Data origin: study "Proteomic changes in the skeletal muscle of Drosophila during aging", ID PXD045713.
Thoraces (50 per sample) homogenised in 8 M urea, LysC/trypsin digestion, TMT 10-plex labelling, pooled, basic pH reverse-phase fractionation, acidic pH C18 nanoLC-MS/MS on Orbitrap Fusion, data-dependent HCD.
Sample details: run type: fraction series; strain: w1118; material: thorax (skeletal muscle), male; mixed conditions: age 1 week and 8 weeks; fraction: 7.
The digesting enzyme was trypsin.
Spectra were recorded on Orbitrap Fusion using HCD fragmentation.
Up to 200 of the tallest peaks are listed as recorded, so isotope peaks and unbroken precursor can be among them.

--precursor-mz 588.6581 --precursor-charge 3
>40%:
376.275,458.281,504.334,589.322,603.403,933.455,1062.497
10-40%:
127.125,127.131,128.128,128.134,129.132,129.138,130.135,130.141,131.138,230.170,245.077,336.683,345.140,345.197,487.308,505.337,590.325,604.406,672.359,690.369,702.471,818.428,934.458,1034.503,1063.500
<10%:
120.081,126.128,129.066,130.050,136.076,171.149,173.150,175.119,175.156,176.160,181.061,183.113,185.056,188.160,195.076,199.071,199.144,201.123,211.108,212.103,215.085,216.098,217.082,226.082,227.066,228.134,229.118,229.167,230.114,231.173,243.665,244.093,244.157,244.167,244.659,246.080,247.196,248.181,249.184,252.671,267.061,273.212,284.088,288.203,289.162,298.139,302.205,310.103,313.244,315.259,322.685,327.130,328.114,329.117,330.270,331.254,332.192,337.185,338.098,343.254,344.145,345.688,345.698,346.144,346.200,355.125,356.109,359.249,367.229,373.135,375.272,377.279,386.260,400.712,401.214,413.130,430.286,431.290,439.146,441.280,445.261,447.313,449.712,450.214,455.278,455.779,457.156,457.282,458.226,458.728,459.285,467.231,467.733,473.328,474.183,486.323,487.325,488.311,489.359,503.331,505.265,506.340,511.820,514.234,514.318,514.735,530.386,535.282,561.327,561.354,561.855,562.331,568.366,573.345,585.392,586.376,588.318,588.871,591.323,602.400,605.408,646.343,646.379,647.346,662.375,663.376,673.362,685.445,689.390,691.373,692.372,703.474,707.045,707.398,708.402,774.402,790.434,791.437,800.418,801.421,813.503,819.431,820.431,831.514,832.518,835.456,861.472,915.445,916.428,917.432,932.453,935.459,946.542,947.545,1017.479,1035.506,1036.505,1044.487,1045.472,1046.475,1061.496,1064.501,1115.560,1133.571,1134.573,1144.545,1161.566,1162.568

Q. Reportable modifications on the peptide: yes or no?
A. Yes, modified as follows: a TMT 6/10/11-plex tag on the N-terminus and a TMT 6/10/11-plex tag on K11.

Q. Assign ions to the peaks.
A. 376.275 y1, 504.334 y2, 252.671 y2^2+, 603.403 y3, 302.205 y3^2+, 702.471 y4, 831.514 y5, 946.542 y6, 345.197 b1, 458.281 b2, 690.369 b4, 818.428 b5, 933.455 b6, 1062.497 b7, 1161.566 b8, 359.249 y1-17, 486.323 y2-18, 487.308 y2-17, 244.157 y2-17^2+, 585.392 y3-18, 586.376 y3-17, 685.445 y4-17, 813.503 y5-18, 672.359 b4-18, 800.418 b5-18, 915.445 b6-18, 916.428 b6-17, 1044.487 b7-18, 1045.472 b7-17, 1144.545 b8-17, 430.286 a2, 561.327 a3, 662.375 a4, 790.434 a5, 1034.503 a7, 1133.571 a8, 171.149 int VV-28, 199.144 int VV, 201.123 int EV-28, 211.108 int EV-18, 212.103 int TQ-18, 216.098 int QD-28, 217.082 int DE-28, 227.066 int DE-18, 228.134 int VQ, 229.118 int EV, 230.114 int TQ, 244.093 int QD, 245.077 int DE, 327.130 int TQD-18, 344.145 int DEV, 345.140 int TQD, 355.125 int QDE-18, 373.135 int QDE, 474.183 int TQDE, 230.170 whole tag, 126.128 reporter, 127.125 reporter, 127.131 reporter, 128.128 reporter, 128.134 reporter, 129.132 reporter, 129.138 reporter, 130.135 reporter, 130.141 reporter, 131.138 reporter, 231.173 whole tag isotope, 244.659 y2-17^2+ isotope, 246.080 int DE isotope, 377.279 y1 isotope, 431.290 a2 isotope, 459.285 b2 isotope, 487.325 y2-18 isotope, 488.311 y2-17 isotope, 505.337 y2 isotope, 506.340 y2 2nd isotope, 562.331 a3 isotope, 604.406 y3 isotope, 605.408 y3 2nd isotope, 663.376 a4 isotope, 673.362 b4-18 isotope, 691.373 b4 isotope, 692.372 b4 2nd isotope, 703.474 y4 isotope, 791.437 a5 isotope, 801.421 b5-18 isotope, 819.431 b5 isotope, 820.431 b5 2nd isotope, 832.518 y5 isotope, 917.432 b6-17 isotope, 934.458 b6 isotope, 935.459 b6 2nd isotope, 947.545 y6 isotope, 1035.506 a7 isotope, 1036.505 a7 2nd isotope, 1046.475 b7-17 isotope, 1063.500 b7 isotope, 1064.501 b7 2nd isotope, 1134.573 a8 isotope, 1162.568 b8 isotope

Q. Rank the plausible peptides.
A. {"[TMT6plex]-DLMTQDEVVQK[TMT6plex]": "99%"}

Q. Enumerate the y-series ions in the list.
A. y1, y2, y3, y4, y5 and y6.

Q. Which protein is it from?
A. IP16242p (Q29QZ8), residues 226 to 236.

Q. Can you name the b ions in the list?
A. b1, b2, b4, b5, b6, b7 and b8.